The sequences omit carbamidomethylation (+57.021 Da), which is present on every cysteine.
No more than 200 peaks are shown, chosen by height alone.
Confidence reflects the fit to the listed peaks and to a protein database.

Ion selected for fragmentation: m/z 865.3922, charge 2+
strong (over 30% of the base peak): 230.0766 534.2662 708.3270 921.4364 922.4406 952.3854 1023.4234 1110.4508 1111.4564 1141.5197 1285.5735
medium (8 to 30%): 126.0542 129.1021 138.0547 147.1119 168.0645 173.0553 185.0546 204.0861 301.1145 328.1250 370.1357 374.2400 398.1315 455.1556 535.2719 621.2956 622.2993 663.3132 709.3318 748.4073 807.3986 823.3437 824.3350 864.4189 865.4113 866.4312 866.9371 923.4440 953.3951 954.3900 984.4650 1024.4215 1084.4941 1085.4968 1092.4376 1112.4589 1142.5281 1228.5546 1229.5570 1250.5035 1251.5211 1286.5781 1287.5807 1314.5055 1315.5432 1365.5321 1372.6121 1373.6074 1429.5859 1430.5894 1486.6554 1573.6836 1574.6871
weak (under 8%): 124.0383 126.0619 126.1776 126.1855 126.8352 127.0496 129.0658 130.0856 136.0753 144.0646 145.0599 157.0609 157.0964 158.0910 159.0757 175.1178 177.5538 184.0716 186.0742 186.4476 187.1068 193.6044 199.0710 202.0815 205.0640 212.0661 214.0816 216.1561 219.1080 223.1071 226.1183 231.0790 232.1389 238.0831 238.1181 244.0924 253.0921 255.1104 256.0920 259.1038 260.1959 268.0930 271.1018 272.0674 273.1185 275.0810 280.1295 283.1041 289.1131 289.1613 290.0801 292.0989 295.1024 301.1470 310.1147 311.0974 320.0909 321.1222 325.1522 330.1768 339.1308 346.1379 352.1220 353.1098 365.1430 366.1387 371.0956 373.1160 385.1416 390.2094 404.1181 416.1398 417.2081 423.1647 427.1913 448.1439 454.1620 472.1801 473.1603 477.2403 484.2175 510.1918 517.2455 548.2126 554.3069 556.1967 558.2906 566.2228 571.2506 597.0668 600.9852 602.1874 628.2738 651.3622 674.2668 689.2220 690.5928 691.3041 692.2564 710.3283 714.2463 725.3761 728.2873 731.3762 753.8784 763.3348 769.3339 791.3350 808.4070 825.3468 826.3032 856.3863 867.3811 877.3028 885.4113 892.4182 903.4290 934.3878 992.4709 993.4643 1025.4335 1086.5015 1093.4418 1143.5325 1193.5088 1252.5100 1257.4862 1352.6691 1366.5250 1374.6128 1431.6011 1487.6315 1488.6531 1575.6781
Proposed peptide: GVSGGSGSGYGGVSSGSTGGR
ID confidence: 99%
Molecular formula: C67H108N24O30
Monoisotopic mass: 1728.7663 Da
Precursor error: +2.0 ppm
Intensity explained: 42%
Cleavages seen: 18 of 20
Organism: Homo sapiens
Peptide ends: one end was not made by the enzyme
Order taken from the database: G1-V2
Marked peaks: 175.1178 (y1), 232.1389 (y2), 289.1613 (y3), 390.2094 (y4), 477.2403 (y5), 534.2662 (y6), 621.2956 (y7), 708.3270 (y8), 807.3986 (y9), 921.4364 (y11), 1084.4941 (y12), 1141.5197 (y13), 1228.5546 (y14), 1285.5735 (y15), 1372.6121 (y16), 1486.6554 (y18), 1573.6836 (y19), 157.0964 (b2), 301.1470 (b4), 158.0910 (y1-NH3), 691.3041 (y8-NH3), 903.4290 (y11-H2O), 226.1183 (b3-H2O), 427.1913 (b6-H2O), 484.2175 (b7-H2O), 571.2506 (b8-H2O), 628.2738 (b9-H2O), 791.3350 (b10-H2O), 129.1021 (a2), 856.3863 (parent-H2O^2), 127.0496 (SG-H2O internal), 145.0599 (SG internal), 159.0757 (TG internal), 184.0716 (SGG-H2O internal), 187.1068 (VS internal), 202.0815 (SGG internal), 259.1038 (GGSG internal), 289.1131 (SGGS internal), 365.1430 (GSGY internal), 136.0753 (immonium Y), 535.2719 (y6 M+1), 622.2993 (y7 M+1), 709.3318 (y8 M+1), 808.4070 (y9 M+1), 922.4406 (y11 M+1), 923.4440 (y11 M+2), 1085.4968 (y12 M+1), 1086.5015 (y12 M+2), 1142.5281 (y13 M+1), 1143.5325 (y13 M+2), 1229.5570 (y14 M+1), 1286.5781 (y15 M+1), 1287.5807 (y15 M+2), 1373.6074 (y16 M+1), 1374.6128 (y16 M+2), 1574.6871 (y19 M+1), 1575.6781 (y19 M+2)

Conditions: Material from Homo sapiens was analysed. Sample conditions: material: saliva. Digestion protease: trypsin. The peptide ions were fragmented by HCD; the mass spectrometer was Q Exactive.